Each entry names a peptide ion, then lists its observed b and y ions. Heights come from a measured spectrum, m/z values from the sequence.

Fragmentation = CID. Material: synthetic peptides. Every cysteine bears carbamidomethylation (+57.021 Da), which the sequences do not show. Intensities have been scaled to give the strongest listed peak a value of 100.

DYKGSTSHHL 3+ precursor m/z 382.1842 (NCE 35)
132.10	3	y1+
203.61	3	y3++
247.13	8	y4++
269.16	4	y2+
279.10	4	b2+
297.65	6	y5++
341.17	3	y6++
369.68	6	y7++
370.17	100	b7++
406.22	10	y3+
407.19	1	b3+
433.73	37	y8++
438.70	8	b8++
464.21	3	b4+
493.25	25	y4+
507.23	32	b9++
515.26	7	y9++
551.25	3	b5+
594.30	1	y5+
652.29	1	b6+

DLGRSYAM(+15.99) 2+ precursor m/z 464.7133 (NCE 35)
166.05	29	y1+
229.12	20	b2+
237.09	19	y2+
286.14	5	b3+
322.15	10	y5++
350.66	2	y6++
382.19	7	b7++
400.15	7	y3+
407.20	5	y7++
442.24	14	b4+
487.19	7	y4+
529.27	5	b5+
643.29	3	y5+
692.34	25	b6+
700.31	100	y6+
763.37	56	b7+

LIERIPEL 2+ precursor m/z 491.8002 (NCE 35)
227.18	37	b2+
261.14	1	y2+
356.22	3	b3+
358.20	76	y3+
361.73	10	b6++
426.25	59	b7++
435.26	9	y7++
471.28	6	y4+
512.32	7	b4+
625.40	92	b5+
627.38	10	y5+
722.46	3	b6+
756.43	100	y6+
851.50	22	b7+
869.51	4	y7+

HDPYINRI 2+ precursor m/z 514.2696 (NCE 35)
253.09	61	b2+
313.65	1	b5++
388.23	2	y6++
402.25	4	y3+
445.74	2	y7++
448.72	5	b7++
626.29	1	b5+
678.39	1	y5+
775.45	100	y6+
890.47	9	y7+

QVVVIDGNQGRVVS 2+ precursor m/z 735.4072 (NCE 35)
228.13	2	b2+
304.19	2	y3+
327.20	7	b3+
408.72	11	y8++
426.27	7	b4+
460.29	3	y4+
466.23	1	y9++
517.31	19	y5+
522.78	11	y10++
539.36	9	b5+
572.31	5	y11++
583.82	19	b11++
621.84	9	y12++
633.35	89	b12++
645.37	5	y6+
654.38	12	b6+
671.38	9	y13++
682.89	100	b13++
711.40	4	b7+
759.41	2	y7+
816.43	12	y8+
825.45	1	b8+
931.46	39	y9+
953.51	4	b9+
1010.53	2	b10+
1044.54	24	y10+
1143.61	13	y11+
1166.63	5	b11+
1242.68	8	y12+
1265.70	4	b12+

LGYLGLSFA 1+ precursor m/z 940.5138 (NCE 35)
324.16	2	y3+
334.18	6	b3+
437.24	3	y4+
447.26	6	b4+
494.26	21	y5+
504.28	40	b5+
607.34	21	y6+
617.37	85	b6+
704.40	48	b7+
770.41	15	y7+
827.43	5	y8+
851.47	100	b8+

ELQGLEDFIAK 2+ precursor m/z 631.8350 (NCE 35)
218.15	6	y2+
243.13	2	b2+
331.23	5	y3+
371.19	5	b3+
428.21	2	b4+
478.30	10	y4+
510.77	50	y9++
541.30	7	b5+
567.31	2	y10++
593.33	26	y5+
670.34	2	b6+
722.37	100	y6+
785.37	1	b7+
835.46	11	y7+
892.48	69	y8+
932.44	2	b8+
1020.54	10	y9+
1045.52	4	b9+
1116.56	4	b10+

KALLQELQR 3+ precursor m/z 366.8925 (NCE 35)
175.12	10	y1+
200.14	13	b2+
208.63	14	y3++
213.66	7	b4++
273.16	7	y4++
277.69	100	b5++
303.18	54	y2+
313.22	20	b3+
337.19	14	y5++
342.21	49	b6++
393.73	4	y6++
398.75	22	b7++
416.26	51	y3+
426.31	49	b4+
450.27	1	y7++
462.78	9	b8++
485.79	1	y8++
545.30	74	y4+
554.37	14	b5+
683.41	19	b6+

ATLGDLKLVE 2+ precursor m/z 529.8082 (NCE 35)
173.09	7	b2+
247.13	15	y2+
286.18	2	b3+
343.20	4	b4+
360.21	4	y3+
406.75	4	b8++
443.77	47	y8++
456.28	31	b9++
458.22	10	b5+
488.31	13	y4+
494.29	4	y9++
571.31	8	b6+
601.39	13	y5+
699.40	8	b7+
716.42	12	y6+
773.44	45	y7+
812.49	31	b8+
886.52	39	y8+
911.56	100	b9+

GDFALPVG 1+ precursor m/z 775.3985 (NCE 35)
272.16	22	y3+
320.12	3	b3+
385.24	3	y4+
391.16	11	b4+
504.25	100	b5+
601.30	3	b6+
700.37	26	b7+